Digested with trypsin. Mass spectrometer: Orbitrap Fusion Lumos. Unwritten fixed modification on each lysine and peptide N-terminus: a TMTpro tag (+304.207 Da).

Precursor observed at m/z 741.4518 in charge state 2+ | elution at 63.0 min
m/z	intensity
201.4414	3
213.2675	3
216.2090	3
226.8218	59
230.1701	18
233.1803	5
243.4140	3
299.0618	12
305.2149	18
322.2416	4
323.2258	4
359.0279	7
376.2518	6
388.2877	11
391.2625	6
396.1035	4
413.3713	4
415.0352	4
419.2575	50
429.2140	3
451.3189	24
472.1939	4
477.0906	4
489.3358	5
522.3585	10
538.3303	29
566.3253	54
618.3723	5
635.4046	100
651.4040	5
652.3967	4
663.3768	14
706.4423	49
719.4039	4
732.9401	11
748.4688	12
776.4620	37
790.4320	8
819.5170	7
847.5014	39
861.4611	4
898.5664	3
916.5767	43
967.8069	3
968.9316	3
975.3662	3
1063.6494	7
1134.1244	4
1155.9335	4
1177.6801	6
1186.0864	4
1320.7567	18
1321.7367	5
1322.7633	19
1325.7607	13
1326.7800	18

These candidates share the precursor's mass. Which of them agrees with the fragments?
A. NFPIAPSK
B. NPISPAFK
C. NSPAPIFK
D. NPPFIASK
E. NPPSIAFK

A, which is NFPIAPSK.

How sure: high
Fragment matches: 305.21: intact tag, 391.26: a1, 419.26: b1, 451.32: y1, 538.33: a2, 566.33: b2, 618.37: y3-NH3, 635.40: y3, 663.38: b3, 706.44: y4, 732.94: precursor-NH3++, 748.47: a4, 776.46: b4, 819.52: y5, 847.50: b5, 898.57: y6-H2O, 916.58: y6, 1063.65: y7